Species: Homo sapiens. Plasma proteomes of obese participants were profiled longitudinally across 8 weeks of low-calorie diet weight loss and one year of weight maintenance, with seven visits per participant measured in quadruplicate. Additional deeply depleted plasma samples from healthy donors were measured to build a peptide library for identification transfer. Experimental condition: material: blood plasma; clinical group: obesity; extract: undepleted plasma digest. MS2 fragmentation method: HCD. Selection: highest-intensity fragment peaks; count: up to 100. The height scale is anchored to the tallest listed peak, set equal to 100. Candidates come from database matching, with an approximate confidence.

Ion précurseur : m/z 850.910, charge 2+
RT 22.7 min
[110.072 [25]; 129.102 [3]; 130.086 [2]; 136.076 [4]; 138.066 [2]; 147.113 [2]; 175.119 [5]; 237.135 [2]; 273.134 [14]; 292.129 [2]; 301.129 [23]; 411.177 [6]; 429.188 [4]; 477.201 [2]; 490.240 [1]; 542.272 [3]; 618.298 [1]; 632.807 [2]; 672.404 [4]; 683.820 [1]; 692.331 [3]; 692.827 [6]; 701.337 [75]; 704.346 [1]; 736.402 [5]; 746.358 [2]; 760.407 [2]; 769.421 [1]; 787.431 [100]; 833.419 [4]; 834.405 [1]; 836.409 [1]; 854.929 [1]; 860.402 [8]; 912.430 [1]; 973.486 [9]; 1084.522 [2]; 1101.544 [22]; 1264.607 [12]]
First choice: NGKHYQINQQWER - 99%
Modified residues: none; Formula: C74H109N25O22; Theoretical neutral mass: 1699.8179 Da; Share of listed intensity explained: 61%; Protein: Fibronectin (FN1, P02751); Stretches of unproven order: N1-K3, W11-E12
What each peak is: 175.119 y1, 490.240 y3, 618.298 y4, 746.358 y5, 860.402 y6, 973.486 y7, 1101.544 y8, 1264.607 y9, 632.807 y9(2+), 701.337 y10(2+), 542.272 b9(2+), 1084.522 y8-17, 692.331 y10-18(2+), 692.827 y10-17(2+), 273.134 internal HY-28, 292.129 internal YQ, 301.129 internal HY, 429.188 internal HYQ, 110.072 imm(H), 136.076 imm(Y)